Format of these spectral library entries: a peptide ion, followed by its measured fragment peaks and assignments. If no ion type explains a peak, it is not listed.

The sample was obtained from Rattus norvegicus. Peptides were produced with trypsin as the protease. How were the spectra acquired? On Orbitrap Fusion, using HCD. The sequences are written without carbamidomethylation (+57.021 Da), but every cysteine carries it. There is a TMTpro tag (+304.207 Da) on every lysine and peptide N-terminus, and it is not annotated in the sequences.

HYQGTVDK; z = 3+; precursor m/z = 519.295
136.076, 790 <Imm-Y>; 186.087, 20 <int(QG)>; 221.640, 127 <b1^2+>;
292.129, 61 <int(YQ)>; 303.171, 43 <b2^2+>; 305.214, 173 <whole tag>;
349.150, 17 <int(YQG)>; 358.196, 19 <b3-H2O^2+>; 367.201, 141 <b3^2+>;
387.198, 15 <b4-NH3^2+>; 395.712, 106 <b4^2+>; 414.278, 354 <a1>;
437.230, 90 <b5-H2O^2+>; 442.273, 999 <b1>; 451.320, 327 <y1>;
548.336, 21 <y2-H2O>; 566.347, 353 <y2>; 577.342, 97 <a2>;
605.336, 209 <b2>; 665.415, 110 <y3>; 733.394, 22 <b3>;
766.461, 22 <y4>; 805.471, 25 <y5-H2O>; 823.483, 42 <y5>;
934.515, 13 <y6-NH3>
Match probability: 99%

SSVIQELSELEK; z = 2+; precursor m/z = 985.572
305.214, 433 <whole tag>; 364.251, 113 <a1>; 371.192, 84 <int(IQE)>;
392.246, 399 <b1>; 451.283, 92 <a2>; 451.319, 999 <y1>;
461.267, 131 <b2-H2O>; 479.278, 535 <b2>; 550.352, 308 <a3>;
560.336, 129 <b3-H2O>; 578.346, 780 <b3>; 580.362, 278 <y2>;
691.430, 565 <b4>; 693.446, 218 <y3>; 819.489, 389 <b5>;
909.520, 191 <y5>; 948.531, 404 <b6>; 1022.605, 115 <y6>;
1061.614, 168 <b7>; 1148.644, 98 <b8>; 1259.675, 82 <b9-H2O>
Match probability: 99%

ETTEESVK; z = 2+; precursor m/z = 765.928
305.214, 255 <whole tag>; 406.262, 222 <a1>; 434.256, 744 <b1>;
451.319, 999 <y1>; 507.310, 76 <a2>; 517.293, 55 <b2-H2O>;
535.304, 217 <b2>; 550.388, 252 <y2>; 608.357, 46 <a3>;
618.341, 66 <b3-H2O>; 636.352, 149 <b3>; 637.420, 432 <y3>;
747.384, 67 <b4-H2O>; 748.452, 49 <y4-H2O>; 866.440, 85 <a5>;
876.424, 61 <b5-H2O>; 894.437, 413 <b5>; 895.503, 78 <y5>;
953.474, 76 <a6>; 963.457, 274 <b6-H2O>; 981.468, 339 <b6>;
996.552, 64 <y6>; 1052.538, 55 <a7>; 1062.525, 221 <b7-H2O>;
1080.533, 133 <b7>; 1097.602, 124 <y7>
Match probability: 99%

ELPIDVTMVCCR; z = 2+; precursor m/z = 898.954
158.092, 47 <y1-NH3>; 175.119, 116 <y1>; 183.149, 78 <int(LP-CO)>;
211.144, 41 <int(LP)>; 298.140, 35 <int(DVT-H2O)>; 305.214, 113 <whole tag>;
316.150, 35 <int(DVT)>; 318.123, 98 <y2-NH3>; 321.068, 56 <int(CC)>;
326.171, 238 <int(PID)>; 335.149, 66 <y2>; 406.262, 211 <a1>;
425.239, 63 <int(PIDV)>; 434.257, 999 <b1>; 439.255, 33 <int(LPID)>;
478.154, 150 <y3-NH3>; 495.180, 69 <y3>; 519.347, 113 <a2>;
526.287, 38 <int(PIDVT)>; 547.341, 389 <b2>; 594.249, 49 <y4>;
657.327, 41 <int(PIDVTM)>; 725.290, 73 <y5>; 757.477, 67 <b4>;
826.337, 77 <y6>; 872.505, 148 <b5>; 907.395, 36 <y7-H2O>;
925.405, 819 <y7>; 971.571, 27 <b6>; 1023.404, 31 <y8-NH3>;
1040.430, 92 <y8>; 1054.608, 43 <b7-H2O>; 1072.617, 45 <b7>;
1250.568, 315 <y10>; 1363.651, 127 <y11>
Match probability: 99%

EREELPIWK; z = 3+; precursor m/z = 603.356
159.092, 453 <Imm-W>; 183.149, 340 <int(LP-CO)>; 211.144, 170 <int(LP)>;
295.682, 92 <b2^2+>; 305.214, 420 <whole tag>; 310.690, 90 <y2-NH3^2+>;
424.725, 572 <b4^2+>; 434.256, 166 <b1>; 451.319, 999 <y1>;
481.265, 168 <b5^2+>; 529.793, 391 <b6^2+>; 586.335, 133 <b7^2+>;
637.398, 820 <y2>; 702.373, 124 <b3-NH3>; 719.400, 83 <b3>;
750.482, 96 <y3>; 820.446, 208 <a4>; 831.416, 304 <b4-NH3>;
847.535, 230 <y4>; 848.443, 349 <b4>; 944.502, 249 <b5-NH3>;
961.528, 184 <b5>; 1058.575, 93 <b6>; 1143.667, 430 <a7>;
1171.662, 155 <b7>
Match probability: 99%